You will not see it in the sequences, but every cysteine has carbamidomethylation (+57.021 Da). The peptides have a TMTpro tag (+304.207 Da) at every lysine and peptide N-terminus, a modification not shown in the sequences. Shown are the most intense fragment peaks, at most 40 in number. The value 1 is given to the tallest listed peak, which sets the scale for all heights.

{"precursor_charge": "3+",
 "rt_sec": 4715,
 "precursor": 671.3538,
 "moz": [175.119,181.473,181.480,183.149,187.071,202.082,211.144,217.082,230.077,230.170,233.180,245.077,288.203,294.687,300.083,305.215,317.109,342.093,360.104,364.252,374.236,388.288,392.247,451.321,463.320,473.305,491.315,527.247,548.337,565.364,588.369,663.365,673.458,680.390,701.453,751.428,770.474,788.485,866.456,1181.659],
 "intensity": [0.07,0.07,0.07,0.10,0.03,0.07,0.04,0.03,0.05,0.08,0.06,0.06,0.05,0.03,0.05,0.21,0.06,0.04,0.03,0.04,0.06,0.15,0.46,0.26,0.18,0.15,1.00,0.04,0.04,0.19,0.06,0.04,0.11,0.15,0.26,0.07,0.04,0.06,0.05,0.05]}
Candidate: SVPISNDEDADNK (prob. 99%)
PTMs: only the fixed ones
Calculated monoisotopic mass: 2011.0355 Da
Backbone bonds with an ion: 10 of 12
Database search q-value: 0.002
Termini: one end was not made by the enzyme
Residues the ladder does not order: N6-E8
Labelled peaks:
491.315 b2
392.247 b1
451.321 y1
701.453 b4
305.215 cleaved tag
565.364 y2
463.320 a2
680.390 y3
473.305 b2-H2O
673.458 a4
183.149 internal PI-CO
751.428 y4
202.082 internal SN
317.109 internal SND
788.485 b5
245.077 internal DE
588.369 b3
866.456 y5
230.077 internal ND
364.252 a1
770.474 b5-H2O
527.247 internal PISND
548.337 y2-NH3
663.365 y3-NH3
211.144 internal PI
342.093 internal DED-H2O
360.104 internal DED
187.071 internal DA
217.082 internal DE-CO

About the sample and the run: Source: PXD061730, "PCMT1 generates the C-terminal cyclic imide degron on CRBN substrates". Species in the dataset: Homo sapiens and Mus musculus. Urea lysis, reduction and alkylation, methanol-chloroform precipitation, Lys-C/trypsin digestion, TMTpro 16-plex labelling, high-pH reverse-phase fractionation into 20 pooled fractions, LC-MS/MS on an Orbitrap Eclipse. Experimental condition: run type: fraction series; material: hippocampus; tmt channels: wild type and Crbn knockout mice (4 each); fraction: 14. The proteins were cleaved with trypsin. The instrument in this experiment was Orbitrap Eclipse; ions were fragmented by HCD.